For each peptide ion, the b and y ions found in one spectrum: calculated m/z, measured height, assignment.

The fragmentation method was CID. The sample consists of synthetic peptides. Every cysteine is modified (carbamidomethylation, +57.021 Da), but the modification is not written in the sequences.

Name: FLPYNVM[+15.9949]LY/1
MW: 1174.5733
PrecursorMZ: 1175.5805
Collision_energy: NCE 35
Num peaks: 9
442.20 3 y_3
541.27 2 y_4
635.32 3 b_5
655.31 3 y_5
734.39 33 b_6
818.38 2 y_6
881.42 14 b_7
915.43 100 y_7
994.51 50 b_8

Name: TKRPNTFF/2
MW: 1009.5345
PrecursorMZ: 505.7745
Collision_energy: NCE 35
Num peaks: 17
166.09 9 y_1
230.15 3 b_2
242.16 1 b_4++
299.18 2 b_5++
313.15 11 y_2
349.70 3 b_6++
386.25 16 b_3
391.20 3 y_6++
414.20 36 y_3
423.24 100 b_7++
455.25 2 y_7++
483.30 14 b_4
597.35 5 b_5
625.30 7 y_5
698.39 7 b_6
781.40 9 y_6
845.46 17 b_7

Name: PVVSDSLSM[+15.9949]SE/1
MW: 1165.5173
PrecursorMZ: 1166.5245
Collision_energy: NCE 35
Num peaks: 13
383.23 7 b_4
469.16 13 y_4
498.26 70 b_5
585.29 30 b_6
669.28 31 y_6
698.37 61 b_7
784.30 8 y_7
785.40 50 b_8
871.33 85 y_8
932.44 84 b_9
970.40 68 y_9
1019.47 100 b_10
1069.47 7 y_10

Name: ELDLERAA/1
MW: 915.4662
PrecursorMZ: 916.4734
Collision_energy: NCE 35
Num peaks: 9
317.19 11 y_3
358.16 5 b_3
446.24 2 y_4
471.24 2 b_4
559.32 100 y_5
674.35 9 y_6
756.39 34 b_6
787.43 44 y_7
827.43 27 b_7

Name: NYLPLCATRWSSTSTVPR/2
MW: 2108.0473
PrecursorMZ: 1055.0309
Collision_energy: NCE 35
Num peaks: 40
371.24 18 y_3
391.20 27 b_3
472.29 9 y_4
488.25 3 b_4
510.76 6 y_9++
559.32 18 y_5
588.81 3 y_10++
638.32 3 b_10++
639.33 12 y_11++
660.37 18 y_6
674.85 6 y_12++
681.83 6 b_11++
725.35 3 b_12++
747.40 30 y_7
754.87 15 y_13++
761.37 6 b_6
775.87 9 b_13++
811.41 9 y_14++
832.40 3 b_7
834.43 48 y_8
859.94 48 y_15++
869.91 6 b_15++
916.48 36 y_16++
919.45 24 b_16++
933.45 9 b_8
967.98 9 b_17++
998.01 24 y_17++
1020.51 100 y_9
1089.55 30 b_9
1176.61 3 y_10
1275.63 12 b_10
1348.70 12 y_12
1362.66 15 b_11
1449.69 12 b_12
1550.74 12 b_13
1637.77 9 b_14
1718.86 9 y_15
1738.82 15 b_15
1837.89 58 b_16
1934.94 9 b_17

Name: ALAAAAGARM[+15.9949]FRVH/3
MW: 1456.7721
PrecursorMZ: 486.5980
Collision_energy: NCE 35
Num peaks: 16
156.08 2 y_1
185.13 10 b_2
256.17 5 b_3
327.20 3 b_4
353.18 1 y_5++
398.24 3 b_5
450.74 2 b_10++
466.75 5 y_7++
469.28 9 b_6
495.26 7 y_8++
530.78 11 y_9++
566.30 17 y_10++
601.81 22 y_11++
602.32 24 b_12++
637.33 100 y_12++
651.86 2 b_13++

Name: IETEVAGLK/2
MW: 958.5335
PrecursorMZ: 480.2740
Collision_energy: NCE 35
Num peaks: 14
243.13 38 b_2
244.17 3 y_5++
317.22 3 y_3
344.18 2 b_3
388.26 3 y_4
423.73 1 y_8++
473.22 3 b_4
487.32 3 y_5
572.29 1 b_5
616.37 6 y_6
643.33 1 b_6
717.41 100 y_7
813.44 2 b_8
846.46 8 y_8

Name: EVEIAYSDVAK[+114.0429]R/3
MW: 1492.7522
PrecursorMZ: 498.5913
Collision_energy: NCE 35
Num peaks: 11
294.18 1 y_4++
351.70 3 y_5++
395.21 25 y_6++
417.26 6 y_2
476.75 45 y_7++
488.29 4 y_3
512.26 100 y_8++
568.81 16 y_9++
587.36 1 y_4
633.33 16 y_10++
789.42 2 y_6

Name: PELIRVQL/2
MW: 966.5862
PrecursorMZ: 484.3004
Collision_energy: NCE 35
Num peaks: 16
227.10 50 b_2
260.16 3 y_2
305.19 2 b_5++
340.19 24 b_3
354.72 2 b_6++
359.23 3 y_3
371.25 1 y_6++
418.75 54 b_7++
453.27 7 b_4
515.33 27 y_4
609.37 11 b_5
628.41 41 y_5
708.44 11 b_6
741.50 100 y_6
836.50 6 b_7
870.54 20 y_7